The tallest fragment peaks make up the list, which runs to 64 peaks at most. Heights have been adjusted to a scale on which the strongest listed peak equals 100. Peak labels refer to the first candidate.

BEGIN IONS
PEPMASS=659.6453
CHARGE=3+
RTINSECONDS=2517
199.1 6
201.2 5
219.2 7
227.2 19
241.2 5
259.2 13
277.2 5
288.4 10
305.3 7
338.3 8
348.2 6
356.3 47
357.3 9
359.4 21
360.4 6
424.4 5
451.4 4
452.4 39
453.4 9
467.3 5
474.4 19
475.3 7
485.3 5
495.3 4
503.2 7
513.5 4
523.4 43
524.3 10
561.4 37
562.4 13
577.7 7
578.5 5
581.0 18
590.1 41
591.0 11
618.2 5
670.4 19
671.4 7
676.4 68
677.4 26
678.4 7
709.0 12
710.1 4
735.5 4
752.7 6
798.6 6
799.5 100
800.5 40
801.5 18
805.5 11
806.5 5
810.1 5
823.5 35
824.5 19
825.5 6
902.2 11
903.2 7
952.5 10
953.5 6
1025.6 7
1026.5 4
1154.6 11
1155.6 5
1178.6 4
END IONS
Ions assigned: [(288.4, "y2"), (359.4, "y3"), (474.4, "y4"), (561.4, "y5"), (676.4, "y6"), (823.5, "y7"), (952.5, "y8"), (1178.6, "y10"), (590.1, "y10 2+"), (452.4, "b1"), (523.4, "b2"), (670.4, "b3"), (799.5, "b4"), (1025.6, "b6"), (1154.6, "b7"), (709.0, "b9 2+"), (810.1, "b11 2+"), (902.2, "b13 2+"), (805.5, "y7-H2O"), (581.0, "y10-H2O 2+"), (424.4, "a1"), (360.4, "y3 isotope"), (453.4, "b1 isotope"), (475.3, "y4 isotope"), (524.3, "b2 isotope"), (562.4, "y5 isotope"), (671.4, "b3 isotope"), (677.4, "y6 isotope"), (800.5, "b4 isotope"), (824.5, "y7 isotope"), (953.5, "y8 isotope"), (1026.5, "b6 isotope"), (1155.6, "b7 isotope")]
Rank 1: (+304.21)-FAM(+15.99)EPEEFDSDALR (confidence 99%)
Formula: C79[13C]7H129N20[15N]O30S
Calculated mass: 1975.9140 Da
Share of listed intensity explained: 73%
Bond coverage: 12 of 13
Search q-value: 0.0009
Observed mass: 1975.914 Da
Order not shown by the fragments: P5-E6

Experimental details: Material from Rattus rattus was analysed. The digest was prepared with trypsin. MS/MS on LTQ Orbitrap Velos, fragmentation by CID. Fragment masses are of low resolution, good to about 0.5 m/z.